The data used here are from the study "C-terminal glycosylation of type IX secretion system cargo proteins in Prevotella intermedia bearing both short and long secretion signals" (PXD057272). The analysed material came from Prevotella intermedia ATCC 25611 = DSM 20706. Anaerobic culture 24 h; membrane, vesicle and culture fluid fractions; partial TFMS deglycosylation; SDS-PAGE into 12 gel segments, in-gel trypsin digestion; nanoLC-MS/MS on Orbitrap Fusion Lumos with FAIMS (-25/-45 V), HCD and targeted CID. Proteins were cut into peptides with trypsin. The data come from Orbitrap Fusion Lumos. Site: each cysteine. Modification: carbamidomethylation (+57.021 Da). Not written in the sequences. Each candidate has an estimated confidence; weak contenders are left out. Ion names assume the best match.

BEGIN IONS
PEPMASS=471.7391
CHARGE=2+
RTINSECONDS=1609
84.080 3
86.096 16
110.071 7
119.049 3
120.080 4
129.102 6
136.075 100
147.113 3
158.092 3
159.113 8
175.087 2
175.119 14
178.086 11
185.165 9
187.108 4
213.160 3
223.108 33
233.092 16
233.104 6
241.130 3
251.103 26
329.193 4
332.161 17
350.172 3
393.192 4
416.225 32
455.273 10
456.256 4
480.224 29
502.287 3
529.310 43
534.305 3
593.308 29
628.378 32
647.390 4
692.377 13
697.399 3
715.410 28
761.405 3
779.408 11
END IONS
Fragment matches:
| m/z | ion |
|---|---|
| 136.075 | imm(Y) |
| 529.310 | y5-CH4SO |
| 223.108 | a2 |
| 416.225 | y4-CH4SO |
| 628.378 | y6-CH4SO |
| 480.224 | y4 |
| 593.308 | y5 |
| 715.410 | y7-CH4SO |
| 251.103 | b2 |
| 332.161 | b3-H2O |
| 86.096 | imm(L/I) |
| 233.092 | b2-H2O |
| 175.119 | y1 |
| 692.377 | y6 |
| 779.408 | y7 |
| 185.165 | internal VL-CO |
| 159.113 | internal SV-CO |
| 393.192 | y3 |
| 187.108 | internal SV |
| 329.193 | y3-CH4SO |
| 213.160 | internal VL |
| 761.405 | y7-H2O |
| 158.092 | y1-NH3 |
| 350.172 | b3 |
Peptide: YSVLSAM[Oxidation]R
Assignment confidence: 99%
Molecular formula: C40H67N11O13S
Theoretical neutral mass: 941.4641 Da
Error: -0.4 ppm
Explained intensity: 87%
Cleavages seen: 6 of 7
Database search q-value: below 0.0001
From protein: NADH-quinone oxidoreductase subunit H (nuoH, A0A0T7APS8)
Protein positions: 158-165